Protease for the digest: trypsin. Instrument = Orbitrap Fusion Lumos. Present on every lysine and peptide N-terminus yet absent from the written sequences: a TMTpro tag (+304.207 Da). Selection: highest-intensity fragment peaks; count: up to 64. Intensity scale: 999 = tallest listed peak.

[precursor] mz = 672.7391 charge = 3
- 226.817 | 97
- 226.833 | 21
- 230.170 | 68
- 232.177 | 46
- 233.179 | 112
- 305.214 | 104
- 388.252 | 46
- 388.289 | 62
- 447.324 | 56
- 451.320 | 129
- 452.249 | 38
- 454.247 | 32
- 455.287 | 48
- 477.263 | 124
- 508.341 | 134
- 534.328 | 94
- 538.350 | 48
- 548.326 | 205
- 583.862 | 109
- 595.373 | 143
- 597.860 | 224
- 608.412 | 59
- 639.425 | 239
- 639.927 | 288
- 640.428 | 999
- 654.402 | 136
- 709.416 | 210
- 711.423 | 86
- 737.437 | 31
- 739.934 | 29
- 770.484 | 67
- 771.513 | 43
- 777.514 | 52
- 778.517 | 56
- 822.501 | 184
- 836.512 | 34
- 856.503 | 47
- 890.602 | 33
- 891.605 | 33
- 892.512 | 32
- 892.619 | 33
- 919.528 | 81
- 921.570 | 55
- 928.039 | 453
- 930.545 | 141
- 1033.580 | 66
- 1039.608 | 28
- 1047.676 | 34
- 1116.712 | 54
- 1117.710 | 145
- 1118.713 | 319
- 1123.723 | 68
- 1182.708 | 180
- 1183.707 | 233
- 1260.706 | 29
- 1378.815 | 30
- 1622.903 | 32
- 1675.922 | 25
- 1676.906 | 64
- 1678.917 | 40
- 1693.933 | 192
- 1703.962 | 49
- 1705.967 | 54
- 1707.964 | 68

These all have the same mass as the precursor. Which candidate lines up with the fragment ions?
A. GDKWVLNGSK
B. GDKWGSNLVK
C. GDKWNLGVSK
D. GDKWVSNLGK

A (GDKWVLNGSK).

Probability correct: 99%
Peak identities:
m/z 305.214: tag ion
m/z 451.320: y1
m/z 455.287: b3^2+
m/z 477.263: b2
m/z 538.350: y2
m/z 548.326: b4^2+
m/z 595.373: y3
m/z 597.860: b5^2+
m/z 654.402: b6^2+
m/z 709.416: y4
m/z 711.423: b7^2+
m/z 739.934: b8^2+
m/z 770.484: y8^2+
m/z 822.501: y5
m/z 921.570: y6